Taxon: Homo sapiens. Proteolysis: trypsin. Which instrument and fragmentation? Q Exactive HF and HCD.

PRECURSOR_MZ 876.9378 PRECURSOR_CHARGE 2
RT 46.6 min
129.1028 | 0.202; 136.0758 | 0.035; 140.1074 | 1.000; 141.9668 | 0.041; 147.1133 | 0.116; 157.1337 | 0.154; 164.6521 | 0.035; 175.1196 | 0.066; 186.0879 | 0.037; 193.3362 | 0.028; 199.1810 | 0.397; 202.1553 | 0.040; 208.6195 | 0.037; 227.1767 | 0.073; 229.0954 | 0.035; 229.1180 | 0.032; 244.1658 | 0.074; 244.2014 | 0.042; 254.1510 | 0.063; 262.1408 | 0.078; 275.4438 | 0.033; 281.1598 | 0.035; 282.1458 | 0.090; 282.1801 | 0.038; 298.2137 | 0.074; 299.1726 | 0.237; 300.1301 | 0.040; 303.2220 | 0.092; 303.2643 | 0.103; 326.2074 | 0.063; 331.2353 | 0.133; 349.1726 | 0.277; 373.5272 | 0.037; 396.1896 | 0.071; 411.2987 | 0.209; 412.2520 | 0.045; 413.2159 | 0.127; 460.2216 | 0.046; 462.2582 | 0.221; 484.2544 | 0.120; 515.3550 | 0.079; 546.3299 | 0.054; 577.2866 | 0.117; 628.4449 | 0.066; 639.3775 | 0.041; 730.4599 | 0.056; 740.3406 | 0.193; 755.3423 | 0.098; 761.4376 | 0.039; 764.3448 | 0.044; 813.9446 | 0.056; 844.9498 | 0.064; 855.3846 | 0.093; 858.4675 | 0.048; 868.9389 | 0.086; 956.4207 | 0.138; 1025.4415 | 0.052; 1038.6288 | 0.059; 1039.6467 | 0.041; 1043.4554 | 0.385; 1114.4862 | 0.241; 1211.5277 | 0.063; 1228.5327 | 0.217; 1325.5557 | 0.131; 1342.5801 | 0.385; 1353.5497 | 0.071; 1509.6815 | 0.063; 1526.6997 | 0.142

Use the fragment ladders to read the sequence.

In neutral form, the 2+ precursor at m/z 876.9378 has a mass of 1751.861 Da.

The y series is read from the C-terminus and starts from water plus a proton (19.018):
y1 147.1133: +128.0955 = K
y2 262.1408: +115.0275 = D
y3 349.1726: +87.0318 = S
y4 462.2582: +113.0856 = L/I
y5 577.2866: +115.0284 = D
y6 740.3406: +163.0540 = Y
y7 855.3846: +115.0440 = D
y8 956.4207: +101.0361 = T
y9 1043.4554: +87.0347 = S
y10 1114.4862: +71.0308 = A
y11 1228.5327: +114.0465 = N
y12 1342.5801: +114.0474 = N
y? 1526.6997: +184.1196 = a gap that could be A + L/I
Last y ion to MH+: 226.17 = maybe L/I + L/I

b series (read from the N-terminus; start 1.007, a proton):
b2 227.1767: +226.1694 = maybe L/I + L/I
b? 411.2987: +184.1220 = a gap that could be A + L/I
b? 639.3775: +228.0788 = a gap that could be M + P, or N + N

The steps fix <gap 226.1694><gap 184.1220>NNASTDYDLSDK, where a mass stands for residues that they leave open. Each L may be isoleucine.

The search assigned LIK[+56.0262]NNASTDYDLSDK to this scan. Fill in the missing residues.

LI weighs 226.168, for the gap of 226.1694.
K[+56.0262] weighs 184.121, for the gap of 184.1220.
The peptide's calculated mass is 1751.858 Da.

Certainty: very likely, 90%
Peak annotations: 129.1028 = y1-H2O; 136.0758 = immonium Y; 147.1133 = y1; 186.0879 = internal-NA; 199.1810 = a2; 227.1767 = b2; 229.0954 = internal-NN; 229.1180 = internal-DL; 262.1408 = y2; 298.2137 = internal-IK[+56.0262]; 299.1726 = internal-K[+56.0262]N; 300.1301 = internal-NNA; 349.1726 = y3; 411.2987 = b3; 413.2159 = internal-K[+56.0262]NN; 462.2582 = y4; 484.2544 = internal-K[+56.0262]NNA; 577.2866 = y5; 639.3775 = b5; 740.3406 = y6; 755.3423 = y13-NH3++; 855.3846 = y7; 956.4207 = y8; 1025.4415 = y9-H2O; 1043.4554 = y9; 1114.4862 = y10; 1211.5277 = y11-NH3; 1228.5327 = y11; 1325.5557 = y12-NH3; 1342.5801 = y12; 1509.6815 = y13-NH3; 1526.6997 = y13